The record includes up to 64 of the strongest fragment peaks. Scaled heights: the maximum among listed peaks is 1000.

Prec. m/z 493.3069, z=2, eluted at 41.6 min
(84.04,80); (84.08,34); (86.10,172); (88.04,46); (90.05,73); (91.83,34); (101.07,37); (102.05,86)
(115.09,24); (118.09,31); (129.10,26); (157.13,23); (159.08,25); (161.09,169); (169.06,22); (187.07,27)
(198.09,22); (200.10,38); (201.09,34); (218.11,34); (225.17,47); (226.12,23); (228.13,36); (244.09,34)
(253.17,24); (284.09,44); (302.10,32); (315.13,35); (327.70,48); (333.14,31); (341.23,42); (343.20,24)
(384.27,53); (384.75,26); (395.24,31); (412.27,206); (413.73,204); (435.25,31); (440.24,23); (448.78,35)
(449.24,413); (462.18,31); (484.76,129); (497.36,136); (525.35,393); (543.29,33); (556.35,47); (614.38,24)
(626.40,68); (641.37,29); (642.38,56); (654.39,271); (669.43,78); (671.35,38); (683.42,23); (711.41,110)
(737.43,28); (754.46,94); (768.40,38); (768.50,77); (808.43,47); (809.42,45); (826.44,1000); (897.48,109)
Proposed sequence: KTVQVIVQA, moderate, 65%; KDLIAKVQA, very weak, 25%
Ions assigned, taking the likeliest candidate: 84.04 imm(Q-NH3), 84.08 imm(K-NH3), 86.10 imm(L/I), 90.05 y1, 101.07 imm(Q), 200.10 y2-H2O, 201.09 y2-NH3, 218.11 y2, 384.75 b7^2, 448.78 b8^2, 556.35 b5, 669.43 b6, 768.50 b7
Probable second peptide in the scan: RLAALEGDAA (2+, m/z 493.77): 161.09 y2, 333.14 y4, 341.23 b3, 412.27 b4, 462.18 y5, 525.35 b5, 654.39 b6, 711.41 b7, 826.44 b8, 897.48 b9

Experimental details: The sample was sourced from Homo sapiens. Experimental condition: run type: fraction series; strain: SK-N-MC expressing HLA-A*02:01; material: cells; health: Ewing sarcoma; treatment: interferon gamma; dose: 100 IU/mL; time: 24 h; extract: HLA class I peptides (bb7.2 immunoprecipitation); fraction: 4. Take into account that no protease digestion was applied to these peptides. Instrument = Orbitrap Fusion; fragmentation = HCD.